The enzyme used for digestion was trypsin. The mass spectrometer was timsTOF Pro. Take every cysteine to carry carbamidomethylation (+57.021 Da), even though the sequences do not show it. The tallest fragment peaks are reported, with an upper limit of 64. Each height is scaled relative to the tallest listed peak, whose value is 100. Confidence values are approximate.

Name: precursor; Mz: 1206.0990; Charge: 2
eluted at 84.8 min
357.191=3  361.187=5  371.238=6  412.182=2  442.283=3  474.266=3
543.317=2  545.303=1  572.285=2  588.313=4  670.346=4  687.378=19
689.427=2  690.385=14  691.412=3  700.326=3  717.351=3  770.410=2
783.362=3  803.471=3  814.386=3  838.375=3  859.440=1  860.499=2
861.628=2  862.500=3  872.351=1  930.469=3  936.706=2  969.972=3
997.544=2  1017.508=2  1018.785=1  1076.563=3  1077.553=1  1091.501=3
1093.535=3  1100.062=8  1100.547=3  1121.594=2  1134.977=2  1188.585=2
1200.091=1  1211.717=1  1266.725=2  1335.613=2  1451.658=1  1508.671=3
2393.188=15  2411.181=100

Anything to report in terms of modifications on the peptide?
No reportable modification.

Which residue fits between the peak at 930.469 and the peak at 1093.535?
Observed difference: 163.066. Matching residue: tyrosine (Y). Residue mass: 163.063.

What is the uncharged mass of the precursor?
2410.183 Da, from (m/z − 1.00728) × 2.

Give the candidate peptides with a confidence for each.
NVFINVGDAYNQDTGIFTAPVR
Conf.: 0.99

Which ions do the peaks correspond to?
- y3, 371.238
- y4, 442.283
- y5, 543.317
- y6, 690.385
- y7, 803.471
- y8, 860.499
- y10, 1076.563
- b3, 361.187
- b4, 474.266
- b5, 588.313
- b6, 687.378
- b8, 859.440
- b9, 930.469
- b10, 1093.535
- b12, 1335.613
- y19-NH3²⁺, 1017.508
- b6-NH3, 670.346
- parent, 2411.181

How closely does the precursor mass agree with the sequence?
The deviation from the calculated m/z of 1206.1031 is -3.4 ppm.